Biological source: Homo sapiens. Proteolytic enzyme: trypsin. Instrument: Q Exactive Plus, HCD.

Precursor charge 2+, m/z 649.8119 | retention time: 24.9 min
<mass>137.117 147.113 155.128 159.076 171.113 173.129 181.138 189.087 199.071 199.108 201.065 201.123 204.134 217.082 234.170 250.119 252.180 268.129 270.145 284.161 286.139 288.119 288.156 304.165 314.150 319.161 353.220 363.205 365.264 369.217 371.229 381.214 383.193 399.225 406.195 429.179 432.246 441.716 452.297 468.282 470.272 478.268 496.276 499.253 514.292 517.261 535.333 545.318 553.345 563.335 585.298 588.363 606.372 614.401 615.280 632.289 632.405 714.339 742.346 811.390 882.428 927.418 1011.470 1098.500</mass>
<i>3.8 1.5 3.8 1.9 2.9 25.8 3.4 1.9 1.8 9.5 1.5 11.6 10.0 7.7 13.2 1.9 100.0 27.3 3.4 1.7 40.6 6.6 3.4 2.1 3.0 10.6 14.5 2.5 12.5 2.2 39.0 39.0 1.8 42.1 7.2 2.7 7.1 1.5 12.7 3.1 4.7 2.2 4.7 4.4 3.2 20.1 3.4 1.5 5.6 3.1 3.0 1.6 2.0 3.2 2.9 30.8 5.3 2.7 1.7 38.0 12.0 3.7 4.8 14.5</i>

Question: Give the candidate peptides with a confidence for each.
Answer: SLSEAPEDTSTR[Label:13C(6)] - very high

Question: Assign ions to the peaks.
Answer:
- 173.129: a(2)
- 181.138: y(1)
- 201.123: b(2)
- 270.145: b(3)-18
- 288.119: SEA internal
- 288.156: b(3)
- 369.217: y(3)
- 406.195: y(7)^2
- 441.716: y(8)^2
- 470.272: y(4)
- 714.339: b(7)
- 811.390: y(7)
- 882.428: y(8)
- 1011.470: y(9)
- 1098.500: y(10)

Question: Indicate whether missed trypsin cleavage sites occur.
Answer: None present.

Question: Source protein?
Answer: Eukaryotic translation initiation factor 2D (EIF2D, P41214), residues 237 to 248.

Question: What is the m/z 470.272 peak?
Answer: m/z 470.272 represents y(4), namely the last 4 residues (TSTR), charge 1+.